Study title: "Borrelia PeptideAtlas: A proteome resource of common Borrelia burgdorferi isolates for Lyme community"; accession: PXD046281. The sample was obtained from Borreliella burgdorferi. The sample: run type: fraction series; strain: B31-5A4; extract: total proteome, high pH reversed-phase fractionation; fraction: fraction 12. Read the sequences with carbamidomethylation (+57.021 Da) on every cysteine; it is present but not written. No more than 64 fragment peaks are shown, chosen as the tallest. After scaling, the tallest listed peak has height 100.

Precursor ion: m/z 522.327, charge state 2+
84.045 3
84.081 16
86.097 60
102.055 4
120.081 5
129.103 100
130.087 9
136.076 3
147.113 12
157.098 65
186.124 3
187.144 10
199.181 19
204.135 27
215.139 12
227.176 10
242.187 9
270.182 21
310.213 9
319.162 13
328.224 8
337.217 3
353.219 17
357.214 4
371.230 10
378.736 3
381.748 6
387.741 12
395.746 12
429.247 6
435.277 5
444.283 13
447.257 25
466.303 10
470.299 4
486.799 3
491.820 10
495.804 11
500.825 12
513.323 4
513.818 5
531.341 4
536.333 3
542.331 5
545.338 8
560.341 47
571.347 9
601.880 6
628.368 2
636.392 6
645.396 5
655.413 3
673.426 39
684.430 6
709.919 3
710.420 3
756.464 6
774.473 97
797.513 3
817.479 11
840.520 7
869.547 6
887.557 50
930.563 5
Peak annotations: y1-H2O = 129.103 | immonium L/I = 86.097 | y5 = 560.341 | y6 = 673.426 | y2 = 204.135 | b3-H2O = 353.219 | immonium K-NH3 = 84.081 | y1 = 147.113 | b4-H2O = 466.303 | b3 = 371.230 | y1-NH3 = 130.087 | b2 = 242.187 | b7 = 840.520 | precursor-NH3++ = 513.818 | immonium E = 102.055 | precursor-H2O++ = 513.323 | LKN(+0.98) internal = 357.214 | LKN(+0.98)L internal = 470.299 | y2-H2O = 186.124 | y6++ = 337.217 | immonium E-H2O = 84.045
Interpretation: KLELKN(+0.98)LGK
Posterior probability: 95%
Modified residues: deamidation on N6; Elemental formula: C47H86N12O14; Explained intensity: 42%; Order not fixed by the main ion series: K1-L2, K5-L7